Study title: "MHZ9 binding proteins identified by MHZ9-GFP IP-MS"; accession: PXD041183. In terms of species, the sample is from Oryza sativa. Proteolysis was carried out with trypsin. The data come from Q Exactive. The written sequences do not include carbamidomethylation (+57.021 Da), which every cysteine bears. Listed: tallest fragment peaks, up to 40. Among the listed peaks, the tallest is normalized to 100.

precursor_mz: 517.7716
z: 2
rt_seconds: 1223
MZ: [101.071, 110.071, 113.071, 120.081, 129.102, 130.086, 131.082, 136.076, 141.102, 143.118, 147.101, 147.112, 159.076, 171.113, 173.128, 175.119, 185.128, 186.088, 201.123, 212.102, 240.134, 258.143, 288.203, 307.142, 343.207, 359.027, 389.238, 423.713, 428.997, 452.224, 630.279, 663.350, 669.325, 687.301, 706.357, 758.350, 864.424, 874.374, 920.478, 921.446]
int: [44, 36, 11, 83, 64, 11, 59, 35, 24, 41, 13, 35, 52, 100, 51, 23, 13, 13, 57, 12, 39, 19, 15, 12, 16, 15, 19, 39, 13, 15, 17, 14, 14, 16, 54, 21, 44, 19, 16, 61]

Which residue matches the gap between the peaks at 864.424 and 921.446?
Taking the difference yields 57.022, in agreement with glycine (G), residue mass 57.021.

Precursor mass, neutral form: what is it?
Using (m/z − 1.00728) × 2, the mass is 1033.529 Da.

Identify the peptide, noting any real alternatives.
  LGSASTELEK 99%

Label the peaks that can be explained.
b2	171.11
y1-H2O	129.10
y9	921.45
y6	706.36
y8	864.42
a2	143.12
b3-H2O	240.13
y8-H2O^2	423.71
y1	147.11
b3	258.14
y3	389.24
y9-H2O^2	452.22
y1-NH3	130.09